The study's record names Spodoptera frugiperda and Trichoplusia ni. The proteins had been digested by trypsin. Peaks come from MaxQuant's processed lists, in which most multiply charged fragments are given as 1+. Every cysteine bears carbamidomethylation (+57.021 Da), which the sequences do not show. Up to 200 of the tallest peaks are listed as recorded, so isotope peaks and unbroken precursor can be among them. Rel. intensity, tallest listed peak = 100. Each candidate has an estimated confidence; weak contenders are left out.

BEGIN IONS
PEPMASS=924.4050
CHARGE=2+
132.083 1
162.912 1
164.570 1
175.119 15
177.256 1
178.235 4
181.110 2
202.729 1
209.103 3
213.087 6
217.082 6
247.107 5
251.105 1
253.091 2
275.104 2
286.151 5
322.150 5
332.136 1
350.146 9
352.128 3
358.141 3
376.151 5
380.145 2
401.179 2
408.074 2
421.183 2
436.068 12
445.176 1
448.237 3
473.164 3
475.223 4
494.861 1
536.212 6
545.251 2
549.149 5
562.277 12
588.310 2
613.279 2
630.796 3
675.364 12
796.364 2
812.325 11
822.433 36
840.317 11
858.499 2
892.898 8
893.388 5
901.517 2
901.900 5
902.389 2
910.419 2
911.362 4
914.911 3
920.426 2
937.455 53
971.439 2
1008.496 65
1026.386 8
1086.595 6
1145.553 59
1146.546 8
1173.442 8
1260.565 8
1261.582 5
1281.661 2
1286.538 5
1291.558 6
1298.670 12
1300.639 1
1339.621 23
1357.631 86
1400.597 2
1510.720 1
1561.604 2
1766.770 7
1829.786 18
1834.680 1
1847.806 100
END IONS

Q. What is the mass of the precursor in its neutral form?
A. The m/z less the proton mass (1.00728), all multiplied by 2, is 1846.795 Da.

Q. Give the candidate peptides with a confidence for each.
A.
#1 [-17.0265]-QYTDPDHADFLNCIR - very high

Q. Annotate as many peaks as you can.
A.
| m/z | ion |
|---|---|
| 175.119 | y1 |
| 181.110 | HA-CO internal |
| 209.103 | HA internal |
| 213.087 | DP internal |
| 217.082 | TD internal |
| 247.107 | a2 |
| 275.104 | b2 |
| 350.146 | PDH internal |
| 358.141 | b3-H2O |
| 376.151 | b3 |
| 380.145 | YTD internal |
| 421.183 | PDHA internal |
| 448.237 | y3 |
| 473.164 | b4-H2O |
| 536.212 | PDHAD internal |
| 545.251 | y4-NH3 |
| 562.277 | y4 |
| 630.796 | y10++ |
| 675.364 | y5 |
| 812.325 | a7 |
| 822.433 | y6 |
| 840.317 | b7 |
| 911.362 | b8 |
| 920.426 | y7-NH3 |
| 937.455 | y7 |
| 1008.496 | y8 |
| 1026.386 | b9 |
| 1145.553 | y9 |
| 1173.442 | b10 |
| 1260.565 | y10 |
| 1286.538 | b11 |
| 1339.621 | y11-H2O |
| 1357.631 | y11 |
| 1400.597 | b12 |
| 1847.806 | p |

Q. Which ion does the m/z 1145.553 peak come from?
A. The peak at m/z 1145.553 comes from y9, that is, the last 9 residues (HADFLNCIR), charge 1+.

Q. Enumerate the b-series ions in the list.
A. b2, b3, b7, b8, b9, b10, b11 and b12.

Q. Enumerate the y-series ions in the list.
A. y1, y3, y4, y5, y6, y7, y8, y9, y10 and y11.